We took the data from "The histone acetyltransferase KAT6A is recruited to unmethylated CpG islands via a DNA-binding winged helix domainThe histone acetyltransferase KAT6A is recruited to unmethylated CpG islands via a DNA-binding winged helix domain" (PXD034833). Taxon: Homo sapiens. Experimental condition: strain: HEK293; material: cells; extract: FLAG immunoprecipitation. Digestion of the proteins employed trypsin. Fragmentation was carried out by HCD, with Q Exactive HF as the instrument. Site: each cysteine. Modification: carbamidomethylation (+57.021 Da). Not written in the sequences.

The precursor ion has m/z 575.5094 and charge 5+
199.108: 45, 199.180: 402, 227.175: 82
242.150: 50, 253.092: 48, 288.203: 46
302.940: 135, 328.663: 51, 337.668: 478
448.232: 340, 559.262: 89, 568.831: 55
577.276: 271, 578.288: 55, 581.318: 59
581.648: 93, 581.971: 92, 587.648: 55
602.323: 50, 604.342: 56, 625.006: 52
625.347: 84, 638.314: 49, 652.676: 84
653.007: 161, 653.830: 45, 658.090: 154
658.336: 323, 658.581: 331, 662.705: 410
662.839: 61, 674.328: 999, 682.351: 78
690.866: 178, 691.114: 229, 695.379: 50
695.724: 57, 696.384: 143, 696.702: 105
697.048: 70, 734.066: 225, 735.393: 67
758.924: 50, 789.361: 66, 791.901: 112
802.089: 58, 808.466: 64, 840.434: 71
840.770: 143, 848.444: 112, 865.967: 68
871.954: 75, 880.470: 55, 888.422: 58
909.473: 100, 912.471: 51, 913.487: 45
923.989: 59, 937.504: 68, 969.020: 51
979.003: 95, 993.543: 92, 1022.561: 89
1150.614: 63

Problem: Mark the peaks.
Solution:
  288.20 y2
  448.23 y3
  577.28 y4
  674.33 y5
  337.67 y5(2+)
  789.36 y6
  888.42 y7
  791.90 y13(2+)
  848.44 y14(2+)
  912.47 y15(2+)
  969.02 y16(2+)
  802.09 y20(3+)
  840.43 y21(3+)
  227.18 b2
  993.54 b17(2+)
  662.71 b17(3+)
  695.72 b18(3+)
  734.07 b19(3+)
  559.26 y4-H2O
  328.66 y5-H2O(2+)
  199.18 a2
  242.15 int. IQ
  253.09 int. DH
  840.77 y21(3+) iso1

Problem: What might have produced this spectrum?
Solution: LIQDHMAKLQLNLRPVDVDPECLR (confidence 0.99)

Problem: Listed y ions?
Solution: y2, y3, y4, y5, y6, y7, y13, y14, y15, y16, y20 and y21.

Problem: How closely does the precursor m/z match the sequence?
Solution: The calculated m/z comes out at 575.5083, for an error of +1.9 ppm.

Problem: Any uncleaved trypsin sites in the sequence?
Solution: The missed-cleavage count is 1, with no cut after K8.

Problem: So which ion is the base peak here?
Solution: For m/z 674.328, the assignment is y5: the last 5 residues (PECLR), charge 1+.